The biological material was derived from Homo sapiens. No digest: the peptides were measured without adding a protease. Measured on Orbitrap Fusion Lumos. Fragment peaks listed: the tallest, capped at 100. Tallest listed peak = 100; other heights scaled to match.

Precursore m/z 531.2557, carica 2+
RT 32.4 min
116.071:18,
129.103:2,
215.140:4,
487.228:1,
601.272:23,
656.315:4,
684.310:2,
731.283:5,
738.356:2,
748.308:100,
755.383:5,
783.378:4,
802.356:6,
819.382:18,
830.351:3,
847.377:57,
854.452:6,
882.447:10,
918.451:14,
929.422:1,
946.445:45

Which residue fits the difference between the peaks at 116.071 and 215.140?
The match is valine (V): gap 99.069, residue mass 99.068.

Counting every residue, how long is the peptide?
A total of 9 residues.

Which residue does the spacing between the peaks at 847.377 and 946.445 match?
A difference of 99.068 is observed; it matches valine (V), residue mass 99.068.

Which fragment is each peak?
116.071 is y1 +P; 215.140 is y2 +V; 487.228 is b4; 601.272 is b5 +N; 748.308 is b6 +M[Oxidation]; 847.377 is b7 +V; 946.445 is b8 +V; 684.310 is b6-CH4SO; 731.283 is b6-NH3; 783.378 is b7-CH4SO; 830.351 is b7-NH3; 882.447 is b8-CH4SO; 929.422 is b8-NH3; 819.382 is a7; 918.451 is a8

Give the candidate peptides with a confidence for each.
RESNNM[Oxidation]VVP 0.99

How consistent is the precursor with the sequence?
The error is -0.3 ppm relative to the theoretical m/z of 531.2558.

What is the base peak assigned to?
The peak at m/z 748.308 comes from b6, that is, the first 6 residues (RESNNM), charge 1+.

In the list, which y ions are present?
y1 and y2.